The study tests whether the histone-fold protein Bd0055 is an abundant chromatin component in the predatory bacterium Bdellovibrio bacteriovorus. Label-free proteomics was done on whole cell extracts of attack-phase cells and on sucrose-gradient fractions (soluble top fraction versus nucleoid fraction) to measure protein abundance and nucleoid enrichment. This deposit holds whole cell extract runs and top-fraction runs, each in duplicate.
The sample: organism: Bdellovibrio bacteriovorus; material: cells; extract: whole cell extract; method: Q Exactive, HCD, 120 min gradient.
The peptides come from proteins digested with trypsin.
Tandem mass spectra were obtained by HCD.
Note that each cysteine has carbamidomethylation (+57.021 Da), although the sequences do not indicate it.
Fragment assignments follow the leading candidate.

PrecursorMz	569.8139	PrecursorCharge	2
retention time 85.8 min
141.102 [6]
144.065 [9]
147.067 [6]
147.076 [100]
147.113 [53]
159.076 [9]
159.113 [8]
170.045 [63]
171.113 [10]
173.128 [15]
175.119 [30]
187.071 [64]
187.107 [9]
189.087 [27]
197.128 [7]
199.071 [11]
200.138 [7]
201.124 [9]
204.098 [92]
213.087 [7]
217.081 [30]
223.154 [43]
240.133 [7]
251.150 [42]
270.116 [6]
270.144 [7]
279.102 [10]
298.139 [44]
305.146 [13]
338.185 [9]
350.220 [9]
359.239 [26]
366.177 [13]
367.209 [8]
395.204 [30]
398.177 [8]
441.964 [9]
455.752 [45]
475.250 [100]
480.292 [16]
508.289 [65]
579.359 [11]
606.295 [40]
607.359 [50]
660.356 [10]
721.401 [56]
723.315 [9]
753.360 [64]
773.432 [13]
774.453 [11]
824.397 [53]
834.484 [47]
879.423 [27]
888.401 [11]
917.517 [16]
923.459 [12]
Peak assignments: 147.076 -> y1, 204.098 -> y2, 305.146 -> y3, 159.076 -> b2, 395.204 -> b4, 508.289 -> b5, 607.359 -> b6, 721.401 -> b7, 834.484 -> b8, 187.071 -> y2-NH3, 240.133 -> b3-H2O, 917.517 -> b9-H2O, 367.209 -> a4, 480.292 -> a5, 579.359 -> a6, 338.185 -> int. TVH, 350.220 -> int. VHL
Best candidate: GTVHLVNLTGQ
Chance of being right: 0.99
Other contenders: nothing close
Calculated mass: 1137.6142 Da | Bonds covered: 8 of 10 | Source protein: Hemagglutinin/hemolysin-related protein (B9G79_06110, A0A1Z3N6R0) | Location: 933-943 | Organism: Bdellovibrio bacteriovorus | Observed mass: 1137.613 Da